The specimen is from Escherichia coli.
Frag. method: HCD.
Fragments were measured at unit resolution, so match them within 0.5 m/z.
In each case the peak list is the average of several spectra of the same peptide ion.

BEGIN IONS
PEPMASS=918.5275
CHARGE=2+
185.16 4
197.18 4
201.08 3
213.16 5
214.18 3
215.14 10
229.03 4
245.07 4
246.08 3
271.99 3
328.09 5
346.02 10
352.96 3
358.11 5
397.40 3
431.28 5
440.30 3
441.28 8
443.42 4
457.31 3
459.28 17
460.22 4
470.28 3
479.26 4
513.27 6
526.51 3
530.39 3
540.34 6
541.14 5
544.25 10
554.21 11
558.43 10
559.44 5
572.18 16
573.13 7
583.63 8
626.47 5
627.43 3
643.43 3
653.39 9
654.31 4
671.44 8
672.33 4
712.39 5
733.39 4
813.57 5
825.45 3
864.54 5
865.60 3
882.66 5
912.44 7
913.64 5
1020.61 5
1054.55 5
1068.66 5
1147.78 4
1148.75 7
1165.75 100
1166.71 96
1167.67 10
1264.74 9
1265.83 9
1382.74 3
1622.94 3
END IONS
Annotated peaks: 397.40 -> y3 +LHK, 712.39 -> y6 +LTT, 813.57 -> y7 +T, 912.44 -> y8 +V, 1068.66 -> y10 +GV, 1165.75 -> y11 +P, 1264.74 -> y12 +V, 215.14 -> b2 +LT, 459.28 -> b4 +ED, 572.18 -> b5 +L, 671.44 -> b6 +V, 825.45 -> b8 +PG, 1147.78 -> y11-18, 1148.75 -> y11-17, 197.18 -> b2-18, 441.28 -> b4-18, 554.21 -> b5-18, 653.39 -> b6-18, 431.28 -> a4, 544.25 -> a5, 643.43 -> a6, 460.22 -> b4 M+1, 573.13 -> b5 M+1, 654.31 -> b6-18 M+1, 672.33 -> b6 M+1, 913.64 -> y8 M+1, 1265.83 -> y12 M+1
Peptide: LTEDLVPGVVTLTTLHK
How sure: high
PTMs: none; Calculated monoisotopic mass: 1835.0404 Da; From protein: Flagellar biosynthesis protein FlhA (flhA, P76298); Residues: 523-539; Order not fixed by the main ion series: L1-T2, E3-D4, L12-T14, L15-K17